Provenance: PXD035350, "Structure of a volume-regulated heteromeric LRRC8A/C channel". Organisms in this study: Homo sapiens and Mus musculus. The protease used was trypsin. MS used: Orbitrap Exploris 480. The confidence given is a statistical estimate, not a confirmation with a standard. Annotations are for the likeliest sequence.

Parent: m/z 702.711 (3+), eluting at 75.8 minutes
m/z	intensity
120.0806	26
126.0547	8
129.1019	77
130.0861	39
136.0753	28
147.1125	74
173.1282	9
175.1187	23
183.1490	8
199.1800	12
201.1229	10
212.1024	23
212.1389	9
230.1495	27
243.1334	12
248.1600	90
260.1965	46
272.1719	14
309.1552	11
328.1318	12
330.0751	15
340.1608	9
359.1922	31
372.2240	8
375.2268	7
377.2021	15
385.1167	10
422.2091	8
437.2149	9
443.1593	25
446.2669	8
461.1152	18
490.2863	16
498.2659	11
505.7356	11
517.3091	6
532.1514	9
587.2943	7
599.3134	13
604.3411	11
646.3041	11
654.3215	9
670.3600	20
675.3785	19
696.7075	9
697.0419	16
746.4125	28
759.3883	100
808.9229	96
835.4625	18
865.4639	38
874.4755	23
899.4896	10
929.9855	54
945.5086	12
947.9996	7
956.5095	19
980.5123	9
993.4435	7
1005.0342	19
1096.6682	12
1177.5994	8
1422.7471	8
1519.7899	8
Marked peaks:
147.1125	y1
248.1600	y2
377.2021	y3
490.2863	y4
1096.6682	y10
835.4625	y15++
899.4896	y16++
956.5095	y17++
1005.0342	y18++
670.3600	y18+++
309.1552	b3
437.2149	b4
505.7356	b9++
646.3041	b12++
759.3883	b14++
808.9229	b15++
865.4639	b16++
929.9855	b17++
980.5123	b18++
129.1019	y1-H2O
130.0861	y1-NH3
230.1495	y2-H2O
359.1922	y3-H2O
947.9996	y17-NH3++
993.4435	b9-NH3
696.7075	parent-H2O+++
697.0419	parent-NH3+++
173.1282	int SL-CO
201.1229	int SL
212.1024	int PN
243.1334	int IE
340.1608	int PNQ
Candidate: PPNQSSNERPPSLLVIETK
Match probability: 99%
PTMs: none
Chemical formula: C91H152N26O31
Theoretical neutral mass: 2105.1117 Da
Matched intensity: 66%
Bond coverage: 11 of 18
Observed mass: 2105.111 Da
Peptide ends: one end was not made by the enzyme
Order not fixed by the main ion series: S5-R9, P10-S12